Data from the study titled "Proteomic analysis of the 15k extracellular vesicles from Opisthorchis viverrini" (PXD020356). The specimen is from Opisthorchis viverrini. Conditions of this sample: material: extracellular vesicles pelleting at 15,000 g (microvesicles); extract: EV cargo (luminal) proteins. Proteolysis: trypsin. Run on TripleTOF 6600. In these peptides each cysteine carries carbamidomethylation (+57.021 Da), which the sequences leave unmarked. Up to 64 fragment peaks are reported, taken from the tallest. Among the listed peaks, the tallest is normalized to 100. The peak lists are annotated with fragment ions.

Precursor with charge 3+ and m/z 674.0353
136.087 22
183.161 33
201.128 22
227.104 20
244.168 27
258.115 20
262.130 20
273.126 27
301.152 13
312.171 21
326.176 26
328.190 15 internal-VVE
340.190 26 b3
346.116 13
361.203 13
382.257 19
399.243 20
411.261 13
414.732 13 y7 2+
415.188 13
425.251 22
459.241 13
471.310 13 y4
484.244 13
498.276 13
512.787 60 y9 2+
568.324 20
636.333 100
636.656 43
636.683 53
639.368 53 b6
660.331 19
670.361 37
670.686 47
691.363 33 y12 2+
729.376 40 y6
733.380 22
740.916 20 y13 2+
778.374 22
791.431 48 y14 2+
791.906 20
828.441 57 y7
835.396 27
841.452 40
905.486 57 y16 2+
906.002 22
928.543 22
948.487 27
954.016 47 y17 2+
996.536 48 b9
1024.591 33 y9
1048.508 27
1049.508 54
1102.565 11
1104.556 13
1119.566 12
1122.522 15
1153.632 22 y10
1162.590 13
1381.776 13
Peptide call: IPEVTVVEEPVVEERPAK (confident)
PTMs: none; Molecular formula: C90H150N22O30; Calculated monoisotopic mass: 2019.0888 Da; Precursor mass error: -2.3 ppm; Share of listed intensity explained: 35%; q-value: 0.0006; Source protein: Uncharacterized protein (X801_10767, A0A1S8WG83); Protein's organism: Opisthorchis viverrini; Residues the ladder does not order: V7-E8, P10-V11, R15-K18